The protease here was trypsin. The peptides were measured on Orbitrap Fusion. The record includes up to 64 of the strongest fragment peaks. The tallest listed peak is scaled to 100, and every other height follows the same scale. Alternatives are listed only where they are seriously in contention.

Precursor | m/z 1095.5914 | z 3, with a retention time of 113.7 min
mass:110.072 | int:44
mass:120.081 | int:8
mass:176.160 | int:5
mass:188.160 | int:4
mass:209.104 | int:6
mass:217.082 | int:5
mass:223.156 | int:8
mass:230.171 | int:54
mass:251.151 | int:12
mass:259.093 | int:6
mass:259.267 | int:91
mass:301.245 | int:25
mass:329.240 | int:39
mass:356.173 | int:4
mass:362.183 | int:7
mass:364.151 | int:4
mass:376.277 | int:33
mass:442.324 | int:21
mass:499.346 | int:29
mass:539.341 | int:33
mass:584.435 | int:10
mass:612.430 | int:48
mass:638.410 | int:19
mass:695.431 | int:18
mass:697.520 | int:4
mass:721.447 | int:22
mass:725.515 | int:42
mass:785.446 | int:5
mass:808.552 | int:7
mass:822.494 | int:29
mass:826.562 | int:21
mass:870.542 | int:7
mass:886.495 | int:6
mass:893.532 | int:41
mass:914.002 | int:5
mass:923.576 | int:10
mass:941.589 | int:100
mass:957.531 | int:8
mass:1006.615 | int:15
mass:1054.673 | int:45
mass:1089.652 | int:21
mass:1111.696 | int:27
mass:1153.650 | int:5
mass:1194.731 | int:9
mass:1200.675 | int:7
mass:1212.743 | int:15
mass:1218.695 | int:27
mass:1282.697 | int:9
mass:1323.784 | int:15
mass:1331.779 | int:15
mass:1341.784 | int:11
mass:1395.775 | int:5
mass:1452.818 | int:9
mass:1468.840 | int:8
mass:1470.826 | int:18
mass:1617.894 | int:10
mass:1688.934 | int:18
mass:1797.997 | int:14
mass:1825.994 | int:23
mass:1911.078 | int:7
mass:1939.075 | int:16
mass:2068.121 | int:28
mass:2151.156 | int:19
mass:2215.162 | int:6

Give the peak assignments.
376.277 y1; 539.341 y2; 638.410 y3; 785.446 y4; 886.495 y5; 957.531 y6; 329.240 b1; 442.324 b2; 499.346 b3; 612.430 b4; 725.515 b5; 826.562 b6; 941.589 b7; 1054.673 b8; 1111.696 b9; 1212.743 b10; 1341.784 b11; 1470.826 b12; 1617.894 b13; 1688.934 b14; 1825.994 b15; 1939.075 b16; 2068.121 b17; 2215.162 b18; 721.447 y4-CH4SO; 822.494 y5-CH4SO; 893.532 y6-CH4SO; 1006.615 y7-CH4SO; 1153.650 y8-CH4SO; 1282.697 y9-CH4SO; 1395.775 y10-CH4SO; 808.552 b6-H2O; 923.576 b7-H2O; 1194.731 b10-H2O; 1323.784 b11-H2O; 1452.818 b12-H2O; 2151.156 b18-CH4SO; 301.245 a1; 584.435 a4; 697.520 a5; 1797.997 a15; 1911.078 a16; 209.104 int AH; 217.082 int TD; 223.156 int HL-CO; 251.151 int HL; 259.093 int EE; 356.173 int FAH; 110.072 Imm-H; 120.081 Imm-F; 230.171 whole tag

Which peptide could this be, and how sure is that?
[TMT6plex]-VIGLLTDIGTEEFAHLEM[Oxidation]IATM[Oxidation]VYK[TMT6plex] [very strong]

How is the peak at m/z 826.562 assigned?
The ion observed at m/z 826.562 is b6. It represents the first 6 residues (VIGLLT), charge 1+.

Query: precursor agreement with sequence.
The m/z should be 1095.5903 in theory, so the error is +1.0 ppm.